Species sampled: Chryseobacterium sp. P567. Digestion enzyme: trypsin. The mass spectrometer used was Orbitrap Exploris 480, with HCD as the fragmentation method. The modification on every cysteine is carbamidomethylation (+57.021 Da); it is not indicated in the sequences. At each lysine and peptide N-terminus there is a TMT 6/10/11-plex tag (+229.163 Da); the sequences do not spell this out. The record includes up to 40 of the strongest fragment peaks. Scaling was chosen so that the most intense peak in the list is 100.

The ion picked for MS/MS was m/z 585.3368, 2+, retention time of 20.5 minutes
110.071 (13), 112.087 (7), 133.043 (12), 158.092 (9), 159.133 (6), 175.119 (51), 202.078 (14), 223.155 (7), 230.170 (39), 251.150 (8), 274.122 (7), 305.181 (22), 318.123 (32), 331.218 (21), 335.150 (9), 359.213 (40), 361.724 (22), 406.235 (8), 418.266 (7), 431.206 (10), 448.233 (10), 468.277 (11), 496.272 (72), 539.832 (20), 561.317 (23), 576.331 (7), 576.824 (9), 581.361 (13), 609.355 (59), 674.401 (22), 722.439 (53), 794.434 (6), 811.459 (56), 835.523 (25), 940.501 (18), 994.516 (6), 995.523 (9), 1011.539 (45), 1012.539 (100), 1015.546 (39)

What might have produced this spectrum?
EHILLCR
Posterior probability: 99%
Lower-ranked matches: none in contention

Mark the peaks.
  175.119 y1
  335.150 y2
  448.233 y3
  561.317 y4
  674.401 y5
  811.459 y6
  406.235 y6++
  359.213 b1
  496.272 b2
  609.355 b3
  722.439 b4
  361.724 b4++
  835.523 b5
  418.266 b5++
  158.092 y1-NH3
  318.123 y2-NH3
  431.206 y3-NH3
  794.434 y6-NH3
  331.218 a1
  468.277 a2
  581.361 a3
  576.331 precursor-H2O++
  576.824 precursor-NH3++
  223.155 int HI-CO
  251.150 int HI
  274.122 int LC
  110.071 imm. H
  112.087 imm. R-NH3
  133.043 imm. C(cam)
  230.170 whole tag

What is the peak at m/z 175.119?
Ion: y1. m/z: 175.119. Corresponds to the last residue (R), charge 1+.

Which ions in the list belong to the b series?
b1, b2, b3, b4 and b5.

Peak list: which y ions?
y1, y2, y3, y4, y5 and y6.

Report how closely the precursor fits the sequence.
m/z calculated: 585.3368. Resulting error: +0.1 ppm.